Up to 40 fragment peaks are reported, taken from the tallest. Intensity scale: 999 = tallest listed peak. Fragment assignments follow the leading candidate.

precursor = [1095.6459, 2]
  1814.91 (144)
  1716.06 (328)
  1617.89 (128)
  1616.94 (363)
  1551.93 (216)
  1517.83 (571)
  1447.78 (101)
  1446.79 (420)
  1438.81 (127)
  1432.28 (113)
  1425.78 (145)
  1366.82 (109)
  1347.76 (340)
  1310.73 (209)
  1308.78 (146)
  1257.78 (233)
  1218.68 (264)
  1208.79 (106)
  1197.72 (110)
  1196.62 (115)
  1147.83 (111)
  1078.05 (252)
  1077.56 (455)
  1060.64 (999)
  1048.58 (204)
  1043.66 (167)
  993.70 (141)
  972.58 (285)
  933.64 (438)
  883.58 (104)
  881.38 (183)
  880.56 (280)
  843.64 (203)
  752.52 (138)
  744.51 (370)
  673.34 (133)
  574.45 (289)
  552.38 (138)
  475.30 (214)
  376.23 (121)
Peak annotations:
  376.23 b1
  475.30 b2
  574.45 b3
  673.34 b4
  744.51 b5
  843.64 b6
  933.64 y8
  972.58 b7
  1043.66 b8
  1048.58 y9
  1147.83 y10
  1218.68 y11
  1257.78 b10
  1347.76 y12
  1425.78 b12-H2O
  1446.79 y13
  1447.78 y13 13C
  1517.83 y14
  1616.94 y15
  1617.89 y15 13C
  1716.06 y16
  1814.91 y17
Rank 1: [TMTpro]-AVVVAVEAVDSVLQLAFR
Reliability: 99%
Formula: C94[13C]7H169N23[15N]2O28; Calculated monoisotopic mass: 2189.2744 Da; Mass error: +1.3 ppm; Intensity explained: 59%; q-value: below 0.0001; Protein: Transcriptional regulator, TetR family (KY5_1580c, A0A291Q4Y7); Location: 173-190; Taxon: Streptomyces formicae; Observed mass: 2189.277 Da; Order not fixed by the main ion series: S11-R18

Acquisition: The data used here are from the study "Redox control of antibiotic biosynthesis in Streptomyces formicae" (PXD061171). The sample under study is from Streptomyces formicae. Experimental condition: material: whole-cell biomass; medium: SFM agar; time: 5 days growth. Proteins were proteolysed with trypsin. Data were collected with CID fragmentation on Orbitrap Eclipse. Fragments were measured at unit resolution, so match them within 0.5 m/z.